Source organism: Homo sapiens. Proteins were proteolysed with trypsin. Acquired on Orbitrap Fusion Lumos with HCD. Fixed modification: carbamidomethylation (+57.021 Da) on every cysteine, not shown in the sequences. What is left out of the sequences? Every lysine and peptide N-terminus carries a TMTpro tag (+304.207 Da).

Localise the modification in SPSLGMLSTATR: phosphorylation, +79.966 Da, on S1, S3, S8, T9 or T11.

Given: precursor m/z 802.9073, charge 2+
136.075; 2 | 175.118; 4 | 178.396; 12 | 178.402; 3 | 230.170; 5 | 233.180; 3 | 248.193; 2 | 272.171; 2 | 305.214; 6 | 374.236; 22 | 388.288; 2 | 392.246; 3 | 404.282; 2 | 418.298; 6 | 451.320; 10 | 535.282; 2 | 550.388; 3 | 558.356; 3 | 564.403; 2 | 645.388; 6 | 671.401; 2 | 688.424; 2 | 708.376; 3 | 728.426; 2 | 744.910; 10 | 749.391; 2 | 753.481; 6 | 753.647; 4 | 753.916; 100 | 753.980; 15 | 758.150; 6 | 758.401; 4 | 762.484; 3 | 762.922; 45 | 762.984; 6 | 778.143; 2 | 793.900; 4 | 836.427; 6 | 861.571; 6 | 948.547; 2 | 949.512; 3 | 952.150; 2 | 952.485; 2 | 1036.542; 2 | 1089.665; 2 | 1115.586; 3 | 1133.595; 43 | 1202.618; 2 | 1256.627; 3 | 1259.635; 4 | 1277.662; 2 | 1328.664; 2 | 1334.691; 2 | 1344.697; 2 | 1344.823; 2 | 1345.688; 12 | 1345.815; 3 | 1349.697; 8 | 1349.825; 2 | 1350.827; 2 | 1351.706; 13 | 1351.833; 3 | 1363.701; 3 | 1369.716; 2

The modification is on S1: S(+79.97)PSLGMLSTATR. S1 fits y10 at 1036.542 and y11 at 1133.595; the alternative, S3, fails to. It is S1, and not S8, that fits y8 at 836.427, y9 at 949.512 and y11 at 1133.595. Putting the modification on S1 matches y8 at 836.427, y9 at 949.512 and y11 at 1133.595; putting it on T9 does not.

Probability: 99%
Marked peaks:
175.118,y1 +R
535.282,y5
836.427,y8 +GML
949.512,y9 +L
1036.542,y10 +S
1133.595,y11 +P
1115.586,y11-H2O
671.401,b4-H3PO4
728.426,b5-H3PO4
753.916,p-H3PO4^2
793.900,p-H2O^2
305.214,cleaved tag